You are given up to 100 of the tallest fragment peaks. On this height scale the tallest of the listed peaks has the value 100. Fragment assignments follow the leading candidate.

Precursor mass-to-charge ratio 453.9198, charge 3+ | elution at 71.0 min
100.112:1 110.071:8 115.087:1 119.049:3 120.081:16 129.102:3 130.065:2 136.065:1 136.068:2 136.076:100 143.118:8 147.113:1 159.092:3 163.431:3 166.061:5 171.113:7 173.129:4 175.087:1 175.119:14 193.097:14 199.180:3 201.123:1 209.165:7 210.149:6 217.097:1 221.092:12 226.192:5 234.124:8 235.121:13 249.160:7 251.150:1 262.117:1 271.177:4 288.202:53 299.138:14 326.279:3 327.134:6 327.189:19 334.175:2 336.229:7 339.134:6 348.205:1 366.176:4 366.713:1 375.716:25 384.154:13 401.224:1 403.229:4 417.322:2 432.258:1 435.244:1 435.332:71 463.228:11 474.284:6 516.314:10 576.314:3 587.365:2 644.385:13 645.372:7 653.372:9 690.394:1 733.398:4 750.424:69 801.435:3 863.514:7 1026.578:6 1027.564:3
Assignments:
y1 175.119
y2 288.202
y3 403.229
y4 516.314
y5 653.372
y5^2 327.189
y6 750.424
y6^2 375.716
y7 863.514
y7^2 432.258
y8 1026.578
b2 171.113
b3 334.175
y2-NH3 271.177
y6-NH3 733.398
y6-H2O^2 366.713
a2 143.118
internal GY-CO 193.097
internal GY 221.092
internal PH 235.121
internal HL 251.150
internal YY-CO 299.138
internal YY 327.134
internal LPH 348.205
internal HLD 366.176
internal GYY 384.154
internal PHLD 463.228
internal PHLDL 576.314
imm H 110.071
imm Y 136.076
Best match: LGYYLPHLDLR
Conf.: firm
Chemical formula: C65H98N16O16; Precursor mass error: +2.1 ppm; Intensity explained: 68%; Protein: SEA domain-containing protein (A0A8D0I471); Protein positions: 242-252; Taxon: Sus scrofa; Residues whose order the peaks leave open: L1-G2

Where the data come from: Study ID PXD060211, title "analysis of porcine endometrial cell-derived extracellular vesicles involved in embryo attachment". The sample was obtained from Sus scrofa domesticus. The sample: strain: primary endometrial cells; material: extracellular vesicles from cell culture medium; medium: DMEM without fetal bovine serum. Digest: trypsin. The spectra were recorded on Q Exactive.